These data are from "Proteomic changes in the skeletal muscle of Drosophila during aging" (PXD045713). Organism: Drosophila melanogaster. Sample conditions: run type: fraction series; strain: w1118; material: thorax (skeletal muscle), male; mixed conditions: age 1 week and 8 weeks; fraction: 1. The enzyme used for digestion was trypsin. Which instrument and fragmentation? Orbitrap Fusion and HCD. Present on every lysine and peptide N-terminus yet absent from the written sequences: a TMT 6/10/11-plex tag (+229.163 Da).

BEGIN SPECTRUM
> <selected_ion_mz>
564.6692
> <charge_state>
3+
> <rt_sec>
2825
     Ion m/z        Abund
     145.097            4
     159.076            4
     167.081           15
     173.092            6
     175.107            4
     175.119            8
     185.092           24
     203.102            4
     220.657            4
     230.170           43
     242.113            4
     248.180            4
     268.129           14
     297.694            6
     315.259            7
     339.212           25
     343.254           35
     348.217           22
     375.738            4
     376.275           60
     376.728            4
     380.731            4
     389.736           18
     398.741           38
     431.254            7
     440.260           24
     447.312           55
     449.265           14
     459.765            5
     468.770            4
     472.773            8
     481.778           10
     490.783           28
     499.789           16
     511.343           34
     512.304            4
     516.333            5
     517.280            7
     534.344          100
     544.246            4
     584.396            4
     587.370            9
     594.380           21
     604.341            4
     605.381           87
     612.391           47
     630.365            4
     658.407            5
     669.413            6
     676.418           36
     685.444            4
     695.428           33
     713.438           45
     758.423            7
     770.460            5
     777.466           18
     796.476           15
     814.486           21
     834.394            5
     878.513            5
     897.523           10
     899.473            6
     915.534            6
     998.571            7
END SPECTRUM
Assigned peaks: 376.275 [y1+ +K], 447.312 [y2+ +A], 534.344 [y3+ +S], 605.381 [y4+ +A], 676.418 [y5+ +A], 777.466 [y6+ +T], 878.513 [y7+ +T], 343.254 [b1+ +L], 511.343 [b3+ +PA], 612.391 [b4+ +T], 713.438 [b5+ +T], 814.486 [b6+ +T], 915.534 [b7+ +T], 516.333 [y3-H2O+], 587.370 [y4-H2O+], 658.407 [y5-H2O+], 594.380 [b4-H2O+], 695.428 [b5-H2O+], 796.476 [b6-H2O+], 897.523 [b7-H2O+], 998.571 [b8-H2O+], 315.259 [a1+], 584.396 [a4+], 685.444 [a5+], 145.097 [internal AT-CO], 159.076 [internal AS], 173.092 [internal AT], 175.107 [internal TT-CO], 185.092 [internal TT-H2O], 203.102 [internal TT], 230.170 [tag ion]
Plausible peptides:
1. LPATTTTTAASAK 99%
Modified residues: only the fixed ones | Calculated monoisotopic mass: 1690.9871 Da | Error: -0.8 ppm | From protein: Sh3beta, isoform D (Sh3beta, M9MSK4) | Observed mass: 1690.986 Da | Order taken from the database: P2-A3